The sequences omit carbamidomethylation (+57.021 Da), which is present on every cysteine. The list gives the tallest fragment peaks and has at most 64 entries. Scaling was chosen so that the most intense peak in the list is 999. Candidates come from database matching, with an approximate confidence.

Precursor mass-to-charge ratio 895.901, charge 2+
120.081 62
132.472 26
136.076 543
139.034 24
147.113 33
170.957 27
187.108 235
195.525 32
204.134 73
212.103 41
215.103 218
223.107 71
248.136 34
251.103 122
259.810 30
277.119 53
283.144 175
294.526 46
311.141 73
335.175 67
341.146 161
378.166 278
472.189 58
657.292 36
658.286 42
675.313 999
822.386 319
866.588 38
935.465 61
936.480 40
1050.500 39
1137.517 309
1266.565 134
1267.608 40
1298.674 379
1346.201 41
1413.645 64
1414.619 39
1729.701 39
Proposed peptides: {"DVYFESDIFPQDMGK": 0.50, "DVYFESDLFPNEMGK": 0.40}
Another sequence also explains some of the peaks.
Ion assignments, taking the likeliest candidate: {"F immonium": 120.081, "Y immonium": 136.076, "y1": 147.113, "a2": 187.108, "y2": 204.134, "b2": 215.103, "internal FE": 277.119, "internal YF-CO": 283.144, "internal YF": 311.141, "y3": 335.175, "internal PQD": 341.146, "b3": 378.166, "internal PQDM": 472.189, "y6-NH3": 658.286, "y6": 675.313, "y7": 822.386, "y8": 935.465, "y9": 1050.500, "y10": 1137.517, "y11": 1266.565, "y12": 1413.645}

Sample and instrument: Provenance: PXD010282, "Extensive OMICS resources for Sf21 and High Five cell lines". The study covers Spodoptera frugiperda and Trichoplusia ni. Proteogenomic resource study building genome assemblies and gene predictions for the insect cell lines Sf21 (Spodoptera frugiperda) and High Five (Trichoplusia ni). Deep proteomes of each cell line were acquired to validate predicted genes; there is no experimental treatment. Sample conditions: strain: High Five; material: cells; extract: tryptic peptides, high pH reversed-phase prefractionated; method: MaxQuant Andromeda peak list, HCD FTMS. The digest was prepared with trypsin. Where isotope peaks gave a fragment's charge, it was converted to its singly charged m/z.